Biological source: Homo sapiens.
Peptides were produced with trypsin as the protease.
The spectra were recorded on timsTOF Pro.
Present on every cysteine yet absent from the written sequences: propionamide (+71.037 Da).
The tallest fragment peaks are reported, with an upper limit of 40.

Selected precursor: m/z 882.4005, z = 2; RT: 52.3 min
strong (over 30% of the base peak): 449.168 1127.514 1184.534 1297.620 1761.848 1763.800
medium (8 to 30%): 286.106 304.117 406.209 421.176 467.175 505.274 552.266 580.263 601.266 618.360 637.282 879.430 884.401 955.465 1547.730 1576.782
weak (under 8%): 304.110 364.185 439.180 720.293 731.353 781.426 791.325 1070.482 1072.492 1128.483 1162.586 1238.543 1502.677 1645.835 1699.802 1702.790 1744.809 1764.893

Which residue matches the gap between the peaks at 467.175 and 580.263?
For a gap of 113.088, the match is leucine or isoleucine (L/I), with residue mass 113.084.

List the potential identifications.
SESYIGGDCYIVSGSR
Certainty: 99%
Other contenders: none

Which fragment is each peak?
| m/z | ion |
|---|---|
| 286.106 | b3-H2O |
| 304.117 | b3 |
| 364.185 | int. SYI |
| 406.209 | y4 |
| 439.180 | a4 |
| 449.168 | b4-H2O |
| 467.175 | b4 |
| 505.274 | y5 |
| 552.266 | a5 |
| 580.263 | b5 |
| 618.360 | y6 |
| 637.282 | b6 |
| 781.426 | y7 |
| 791.325 | b8-H2O |
| 955.465 | y8 |
| 1070.482 | y9 |
| 1127.514 | y10 |
| 1184.534 | y11 |
| 1297.620 | y12 |
| 1502.677 | b14 |
| 1547.730 | y14 |
| 1763.800 | precursor |

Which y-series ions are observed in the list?
y4, y5, y6, y7, y8, y9, y10, y11, y12 and y14.